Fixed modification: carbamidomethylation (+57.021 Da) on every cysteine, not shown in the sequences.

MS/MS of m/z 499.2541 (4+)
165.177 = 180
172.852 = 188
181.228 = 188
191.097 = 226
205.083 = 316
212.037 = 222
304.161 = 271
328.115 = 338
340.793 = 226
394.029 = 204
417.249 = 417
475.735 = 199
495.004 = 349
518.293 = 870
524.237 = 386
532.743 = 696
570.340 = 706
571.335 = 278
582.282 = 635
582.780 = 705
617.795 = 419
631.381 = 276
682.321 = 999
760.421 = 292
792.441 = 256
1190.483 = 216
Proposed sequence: DRPAEEHTQVAELTIER - fairly confident, 90%
Mods: none; Calculated monoisotopic mass: 1992.9865 Da; Precursor error: +0.4 ppm; Matched intensity: 63%; Bonds covered: 7 of 16; Source protein: Transcription termination factor Rho (rho, A0A0D8FWA6); Location: 403-419; Organism: Ferrimicrobium acidiphilum; Cleavage: one end was not made by the enzyme
Peaks accounted for: y(2) at 304.16, y(3) at 417.25, p-17(4+) at 495.00, y(4) at 518.29, b(9)-17(2+) at 524.24, b(9)(2+) at 532.74, b(10)(2+) at 582.28, b(10)(2+)+i at 582.78, b(11)(2+) at 617.80, y(5) at 631.38, b(12)(2+) at 682.32, y(6) at 760.42

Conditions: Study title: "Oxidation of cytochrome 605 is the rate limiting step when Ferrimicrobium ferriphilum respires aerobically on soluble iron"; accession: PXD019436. The specimen is from Ferrimicrobium acidiphilum DSM 19497. Recorded for this sample: strain: DSM 19497; material: cells. Protease for the digest: trypsin. Instrument and fragmentation method: Orbitrap Fusion, HCD.